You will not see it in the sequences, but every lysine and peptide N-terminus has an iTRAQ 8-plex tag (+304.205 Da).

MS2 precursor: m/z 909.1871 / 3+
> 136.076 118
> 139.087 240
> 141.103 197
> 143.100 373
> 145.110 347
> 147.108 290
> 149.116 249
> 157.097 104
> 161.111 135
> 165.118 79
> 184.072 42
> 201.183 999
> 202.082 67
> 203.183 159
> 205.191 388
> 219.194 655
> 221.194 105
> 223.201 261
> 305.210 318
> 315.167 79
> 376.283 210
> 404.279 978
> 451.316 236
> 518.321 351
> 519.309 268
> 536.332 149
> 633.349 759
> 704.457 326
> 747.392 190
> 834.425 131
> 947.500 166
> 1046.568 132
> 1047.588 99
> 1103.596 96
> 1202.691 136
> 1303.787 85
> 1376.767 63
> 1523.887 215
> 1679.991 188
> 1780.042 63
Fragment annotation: y1 451.316; y4 704.457; y9 1303.787; y11 1523.887; y13 1679.991; b1 404.279; b2 518.321; b3 633.349; b4 747.392; b5 834.425; b6 947.500; b7 1046.568; b8 1103.596; a1 376.283; int VG 157.097; int NS-H2O 184.072; int NS 202.082; int NSL 315.167; immonium Y 136.076; tag ion 305.210
Interpretation: VNN[Deamidated]NSLVGVGYTQTLRPGVK
Posterior probability: 65%
Could also be: VN[Deamidated]NNSLVGVGYTQTLRPGVK (25%)
Same sequence; the site is what is uncertain.
Taxon: Acanthochromis polyacanthus
Precursor neutral mass: 2724.539 Da

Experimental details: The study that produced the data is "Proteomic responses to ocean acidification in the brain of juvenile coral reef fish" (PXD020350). Organism(s): Acanthochromis polyacanthus. The sample: material: whole brain; time: juvenile, 5 weeks old; extract: protein, tryptic peptides, SCX fractionated; mixed channels: control and elevated CO2 (short-term, long-term, inter-generational) for sensitive and tolerant parental phenotypes. The proteins underwent trypsin digestion. The peptides were measured on Q Exactive HF.